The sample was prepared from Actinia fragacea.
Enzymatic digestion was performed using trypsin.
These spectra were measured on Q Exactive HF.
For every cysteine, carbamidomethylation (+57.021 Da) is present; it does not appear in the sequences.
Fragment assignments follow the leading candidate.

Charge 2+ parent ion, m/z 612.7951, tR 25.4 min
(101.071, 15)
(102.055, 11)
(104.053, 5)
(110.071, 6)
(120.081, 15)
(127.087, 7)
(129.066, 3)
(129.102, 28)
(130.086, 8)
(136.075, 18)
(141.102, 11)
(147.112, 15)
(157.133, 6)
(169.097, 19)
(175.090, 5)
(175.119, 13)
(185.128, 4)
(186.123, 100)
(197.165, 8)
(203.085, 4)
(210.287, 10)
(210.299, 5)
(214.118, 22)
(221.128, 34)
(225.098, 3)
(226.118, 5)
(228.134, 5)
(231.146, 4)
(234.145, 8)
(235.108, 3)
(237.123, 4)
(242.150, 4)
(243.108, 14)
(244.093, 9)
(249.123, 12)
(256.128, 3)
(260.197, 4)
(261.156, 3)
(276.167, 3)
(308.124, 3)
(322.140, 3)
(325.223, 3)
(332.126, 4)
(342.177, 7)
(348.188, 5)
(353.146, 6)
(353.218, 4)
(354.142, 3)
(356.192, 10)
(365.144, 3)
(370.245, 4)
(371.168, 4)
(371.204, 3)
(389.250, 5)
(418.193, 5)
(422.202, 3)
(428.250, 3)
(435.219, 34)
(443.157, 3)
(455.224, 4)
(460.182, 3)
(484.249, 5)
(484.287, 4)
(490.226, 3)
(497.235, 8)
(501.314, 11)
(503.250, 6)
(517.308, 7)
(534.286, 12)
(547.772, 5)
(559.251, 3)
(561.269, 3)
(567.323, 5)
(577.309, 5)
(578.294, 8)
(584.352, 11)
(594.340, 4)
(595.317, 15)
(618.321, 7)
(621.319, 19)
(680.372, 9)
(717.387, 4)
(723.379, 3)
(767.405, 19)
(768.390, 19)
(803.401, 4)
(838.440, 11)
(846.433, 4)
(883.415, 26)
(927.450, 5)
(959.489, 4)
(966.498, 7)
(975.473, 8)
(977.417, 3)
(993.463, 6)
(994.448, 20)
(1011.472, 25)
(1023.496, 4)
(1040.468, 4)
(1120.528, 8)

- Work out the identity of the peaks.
  y1 at 147.112; y2 at 234.145; y3 at 348.188; y4 at 435.219; y5 at 534.286; y6 at 621.319; y7 at 768.390; y8 at 883.415; y9 at 1011.472; b2 at 214.118; b3 at 342.177; y1-H2O at 129.102; y1-NH3 at 130.086; y4-NH3 at 418.193; y9-H2O at 993.463; y9-NH3 at 994.448; y9-H2O^2+ at 497.235; a2 at 186.123; internal VQDF at 490.226; imm Q at 101.071; imm F at 120.081

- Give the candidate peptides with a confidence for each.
  NVQDFSVSNSK [0.99]

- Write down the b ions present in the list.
  b2 and b3.

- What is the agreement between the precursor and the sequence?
  Error -2.1 ppm vs. calculated m/z 612.7964.